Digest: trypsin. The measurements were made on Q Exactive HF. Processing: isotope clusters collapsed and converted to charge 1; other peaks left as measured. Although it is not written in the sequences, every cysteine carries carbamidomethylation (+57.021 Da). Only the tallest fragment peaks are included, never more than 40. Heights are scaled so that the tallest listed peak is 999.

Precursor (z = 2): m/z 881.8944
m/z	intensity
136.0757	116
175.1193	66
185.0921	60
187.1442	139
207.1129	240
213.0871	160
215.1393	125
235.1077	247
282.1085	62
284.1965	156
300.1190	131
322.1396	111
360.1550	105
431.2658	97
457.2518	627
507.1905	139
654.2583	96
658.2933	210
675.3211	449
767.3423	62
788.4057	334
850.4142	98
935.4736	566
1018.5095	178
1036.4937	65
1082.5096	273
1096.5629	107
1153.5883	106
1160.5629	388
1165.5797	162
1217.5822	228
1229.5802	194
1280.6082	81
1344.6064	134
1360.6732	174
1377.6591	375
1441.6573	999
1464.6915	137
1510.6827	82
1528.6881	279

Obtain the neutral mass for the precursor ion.
1761.774 Da, found by subtracting 1.00728 from the m/z and multiplying the difference by 2.

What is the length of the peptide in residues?
14 amino acid residues.

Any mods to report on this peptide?
Yes. Modification entry: oxidation on M7 and dioxidation on W10.

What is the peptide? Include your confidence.
AYSPDFM[+15.9949]FIW[+31.9898]PNAR (confidence 90%)

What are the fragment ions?
mz,ion
1441.6573,y11
457.2518,y4
935.4736,y7
675.3211,y5
1377.6591,y11-CH4SO
788.4057,y6
1528.6881,y12
1082.5096,y8
235.1077,b2
207.1129,a2
658.2933,y5-NH3
1229.5802,y9
1018.5095,y8-CH4SO
1165.5797,y9-CH4SO
213.0871,internal PD
507.1905,internal PDFM[+15.9949]
1464.6915,y12-CH4SO
1344.6064,y10
300.1190,internal SPD
136.0757,imm. Y
322.1396,b3
360.1550,internal PDF
654.2583,internal PDFM[+15.9949]F
1510.6827,y12-H2O
1280.6082,y10-CH4SO
175.1193,y1
767.3423,internal PDFM[+15.9949]FI
282.1085,internal SPD-H2O
185.0921,internal SP

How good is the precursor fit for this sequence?
Error in ppm: -4.4 (calculated m/z 881.8983).

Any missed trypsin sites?
No missed cleavages.